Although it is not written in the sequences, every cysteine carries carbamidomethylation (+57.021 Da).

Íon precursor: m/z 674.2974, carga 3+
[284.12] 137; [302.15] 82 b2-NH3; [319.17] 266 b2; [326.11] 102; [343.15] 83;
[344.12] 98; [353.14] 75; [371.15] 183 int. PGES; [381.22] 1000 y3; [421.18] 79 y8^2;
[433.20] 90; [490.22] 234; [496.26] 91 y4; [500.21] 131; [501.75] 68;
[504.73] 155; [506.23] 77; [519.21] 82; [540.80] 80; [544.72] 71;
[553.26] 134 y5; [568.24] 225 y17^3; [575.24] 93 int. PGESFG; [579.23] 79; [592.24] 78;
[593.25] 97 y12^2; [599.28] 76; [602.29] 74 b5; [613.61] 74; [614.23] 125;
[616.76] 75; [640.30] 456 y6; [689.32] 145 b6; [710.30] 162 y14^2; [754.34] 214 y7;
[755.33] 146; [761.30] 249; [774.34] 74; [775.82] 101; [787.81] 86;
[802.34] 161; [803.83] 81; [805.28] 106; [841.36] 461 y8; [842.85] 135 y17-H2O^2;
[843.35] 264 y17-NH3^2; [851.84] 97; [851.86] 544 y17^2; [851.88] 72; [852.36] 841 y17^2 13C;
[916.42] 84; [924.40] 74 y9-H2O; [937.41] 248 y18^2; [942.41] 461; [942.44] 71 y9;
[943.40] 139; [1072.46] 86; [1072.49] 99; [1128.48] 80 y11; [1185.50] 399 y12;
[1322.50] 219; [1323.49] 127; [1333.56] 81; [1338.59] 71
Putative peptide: FK(+43.01)PGESFGGETSNSGDPHK
Chance of being right: 0.80
Alternative assignments: (+43.01)-FKPGESFGGETSNSGDPHK, 0.10
Neutral mass: 2019.870 Da

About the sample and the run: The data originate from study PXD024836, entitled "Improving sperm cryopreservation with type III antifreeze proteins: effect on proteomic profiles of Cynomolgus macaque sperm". Digested with trypsin. MS/MS acquired on timsTOF Pro.